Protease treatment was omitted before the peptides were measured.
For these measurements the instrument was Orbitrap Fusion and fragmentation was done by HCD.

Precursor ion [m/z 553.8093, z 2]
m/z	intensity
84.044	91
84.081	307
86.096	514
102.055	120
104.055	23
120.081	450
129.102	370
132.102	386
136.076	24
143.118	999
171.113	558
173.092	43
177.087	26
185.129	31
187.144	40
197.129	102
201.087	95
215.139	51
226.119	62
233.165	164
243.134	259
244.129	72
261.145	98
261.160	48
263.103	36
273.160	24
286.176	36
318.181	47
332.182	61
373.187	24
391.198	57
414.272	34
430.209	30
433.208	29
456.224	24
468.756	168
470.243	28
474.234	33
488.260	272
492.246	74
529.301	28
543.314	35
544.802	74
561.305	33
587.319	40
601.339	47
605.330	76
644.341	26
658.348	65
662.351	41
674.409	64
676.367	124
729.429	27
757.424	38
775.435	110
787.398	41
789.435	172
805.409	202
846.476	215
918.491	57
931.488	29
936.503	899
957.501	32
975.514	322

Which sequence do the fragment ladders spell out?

The neutral mass of the precursor (m/z 553.8093, 2+) is 1105.604 Da.

y fragments, read from the C-terminus, starting with one water and one proton (19.018):
y1 132.102: +113.084 = L/I
y2 261.145: +129.043 = E
y3 332.182: +71.037 = A
y ion 674.409: +342.227 = residues not identified by this step
y ion 789.435: +115.026 = D
y ion 936.503: +147.068 = F
The gap from the last y ion to the whole peptide (MH+) is 170.11, which corresponds to a gap that could be A + V, or G + L/I

b ions read from the N-terminal end; the starting point is a proton (1.007):
b2 171.113: +170.106 = a gap that could be A + V, or G + L/I
b3 318.181: +147.068 = F
b4 433.208: +115.027 = D
b5 561.305: +128.097 = K
b6 662.351: +101.046 = T
b7 775.435: +113.084 = L/I
b8 846.476: +71.041 = A
b9 975.514: +129.038 = E
What remains between the final b ion and the whole peptide (MH+, less water)? 113.09 = L/I

So far the sequence reads [gap 170.106]FDKTLAEL, with masses in place of the unread parts. L is written for L/I.

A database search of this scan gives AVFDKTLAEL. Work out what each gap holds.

170.106: AV, 170.106 by calculation
The peptide's calculated mass is 1105.602 Da.

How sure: confident, 99%
Fragment assignments:
132.102 y1
261.145 y2
332.182 y3
674.409 y6
789.435 y7
936.503 y8
468.756 y8 2+
171.113 b2
318.181 b3
433.208 b4
561.305 b5
662.351 b6
775.435 b7
846.476 b8
975.514 b9
488.260 b9 2+
243.134 y2-H2O
918.491 y8-H2O
644.341 b6-H2O
757.424 b7-H2O
957.501 b9-H2O
143.118 a2
544.802 precursor-H2O 2+
173.092 int(AE-CO)
185.129 int(LA)
187.144 int(TL-CO)
197.129 int(TL-H2O)
201.087 int(AE)
215.139 int(TL)
244.129 int(DK)
263.103 int(FD)
286.176 int(TLA)
391.198 int(FDK)
414.272 int(KTLA)
492.246 int(FDKT)
84.044 imm(E-H2O)
84.081 imm(K-NH3)
86.096 imm(L/I)
102.055 imm(E)
120.081 imm(F)